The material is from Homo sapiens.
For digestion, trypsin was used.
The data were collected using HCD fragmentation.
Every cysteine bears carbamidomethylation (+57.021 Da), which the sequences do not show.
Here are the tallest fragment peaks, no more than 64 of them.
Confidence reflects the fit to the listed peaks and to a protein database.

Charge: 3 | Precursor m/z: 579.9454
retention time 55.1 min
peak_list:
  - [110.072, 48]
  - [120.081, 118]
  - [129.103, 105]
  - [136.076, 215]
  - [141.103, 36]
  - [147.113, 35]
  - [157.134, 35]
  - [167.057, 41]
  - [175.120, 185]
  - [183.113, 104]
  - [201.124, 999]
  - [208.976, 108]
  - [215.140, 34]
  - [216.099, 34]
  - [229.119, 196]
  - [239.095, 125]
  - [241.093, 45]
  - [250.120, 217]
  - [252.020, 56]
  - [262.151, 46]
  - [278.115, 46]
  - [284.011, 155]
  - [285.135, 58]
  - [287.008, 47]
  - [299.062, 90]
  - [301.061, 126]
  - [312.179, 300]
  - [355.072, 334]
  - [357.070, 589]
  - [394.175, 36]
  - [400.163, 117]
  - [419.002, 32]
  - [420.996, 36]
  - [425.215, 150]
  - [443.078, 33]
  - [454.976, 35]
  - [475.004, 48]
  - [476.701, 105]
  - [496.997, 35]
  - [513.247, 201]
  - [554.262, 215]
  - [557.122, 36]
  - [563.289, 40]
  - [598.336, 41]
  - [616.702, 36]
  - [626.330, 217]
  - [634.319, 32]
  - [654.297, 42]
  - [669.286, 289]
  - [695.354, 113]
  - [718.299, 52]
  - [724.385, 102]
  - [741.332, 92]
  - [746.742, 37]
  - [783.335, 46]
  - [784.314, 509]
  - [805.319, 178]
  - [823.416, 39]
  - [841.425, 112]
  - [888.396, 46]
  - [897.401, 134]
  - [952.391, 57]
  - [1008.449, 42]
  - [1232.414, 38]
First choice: FHDLLSQLDDQ[Deamidated]YSR
Estimated confidence: very strong, 99%
Also possible: none found
Mods: deamidation on Q11
Molecular formula: C76H112N20O27
Monoisotopic mass: 1736.8006 Da
Cleavages seen: 11 of 13
Protein: Signal transducer and activator of transcription 1-alpha/beta (STAT1, P42224)
Position in protein: 57-70
Taxon: Homo sapiens
Neutral mass: 1736.814 Da
Stretches of unproven order: F1-H2, S6-Q7
Annotation:
* 784.314 = y6
* 669.286 = y5
* 626.330 = b5
* 554.262 = y4
* 136.076 = imm Y
* 513.247 = b4
* 175.120 = y1
* 425.215 = y3
* 897.401 = y7
* 120.081 = imm F
* 400.163 = b3
* 695.354 = b6-H2O
* 841.425 = b7
* 285.135 = b2
* 110.072 = imm H
* 262.151 = y2
* 598.336 = a5
* 823.416 = b7-H2O